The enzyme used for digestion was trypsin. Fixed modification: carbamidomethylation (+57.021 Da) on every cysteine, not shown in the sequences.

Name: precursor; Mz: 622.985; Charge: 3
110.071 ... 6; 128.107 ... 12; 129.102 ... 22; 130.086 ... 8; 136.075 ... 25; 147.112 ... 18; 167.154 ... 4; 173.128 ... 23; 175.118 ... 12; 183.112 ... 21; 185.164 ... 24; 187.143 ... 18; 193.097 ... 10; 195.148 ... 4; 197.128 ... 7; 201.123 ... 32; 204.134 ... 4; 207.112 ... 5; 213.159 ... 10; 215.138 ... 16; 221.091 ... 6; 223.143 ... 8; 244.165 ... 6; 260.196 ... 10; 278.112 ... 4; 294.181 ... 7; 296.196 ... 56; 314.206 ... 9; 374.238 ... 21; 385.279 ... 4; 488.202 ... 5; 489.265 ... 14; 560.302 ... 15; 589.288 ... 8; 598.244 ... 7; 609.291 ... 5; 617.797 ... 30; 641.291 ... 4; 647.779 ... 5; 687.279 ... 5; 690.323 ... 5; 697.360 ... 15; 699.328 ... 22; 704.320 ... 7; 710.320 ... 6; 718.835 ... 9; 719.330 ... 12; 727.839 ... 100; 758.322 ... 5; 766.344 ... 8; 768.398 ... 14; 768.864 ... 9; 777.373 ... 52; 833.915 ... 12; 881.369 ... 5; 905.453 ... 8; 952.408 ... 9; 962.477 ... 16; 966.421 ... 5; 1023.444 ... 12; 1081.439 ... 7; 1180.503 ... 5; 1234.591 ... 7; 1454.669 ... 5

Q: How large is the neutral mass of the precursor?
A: First m/z − 1.00728, then × 3: 1865.933 Da.

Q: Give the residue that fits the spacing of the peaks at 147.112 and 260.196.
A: With a residue mass of 113.084, leucine or isoleucine (L/I) matches the gap of 113.084.

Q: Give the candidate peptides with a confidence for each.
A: {"VTIVGYGSQGHAHAN(+0.98)NLK": "fairly high, 95%"}

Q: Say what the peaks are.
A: y1 = 147.112 | y2 = 260.196 | y3 = 374.238 | y4 = 489.265 | y5 = 560.302 | y6 = 697.360 | y7 = 768.398 | y8 = 905.453 | y11++ = 589.288 | y12 = 1234.591 | y12++ = 617.797 | y13++ = 699.328 | y14 = 1454.669 | y14++ = 727.839 | y15++ = 777.373 | y16++ = 833.915 | b2 = 201.123 | b3 = 314.206 | y1-H2O = 129.102 | y1-NH3 = 130.086 | y13-H2O++ = 690.323 | y14-H2O++ = 718.835 | y14-NH3++ = 719.330 | y15-NH3++ = 768.864 | b2-H2O = 183.112 | b3-H2O = 296.196 | a2 = 173.128 | internal IV-CO = 185.164 | internal TI-CO = 187.143 | internal GY-CO = 193.097 | internal TI-H2O = 197.128 | internal IV = 213.159 | internal TI = 215.138 | internal GY = 221.091 | internal GYG = 278.112 | H immonium = 110.071 | Y immonium = 136.075

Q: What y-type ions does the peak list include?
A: y1, y2, y3, y4, y5, y6, y7, y8, y11, y12, y13, y14, y15 and y16.

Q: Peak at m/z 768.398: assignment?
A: You are looking at y7 at m/z 768.398, which corresponds to the last 7 residues (AHANNLK), charge 1+.

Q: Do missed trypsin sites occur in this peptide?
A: There are none.

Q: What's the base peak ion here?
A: m/z 727.839 is y14++: the last 14 residues (GYGSQGHAHANNLK), charge 2+.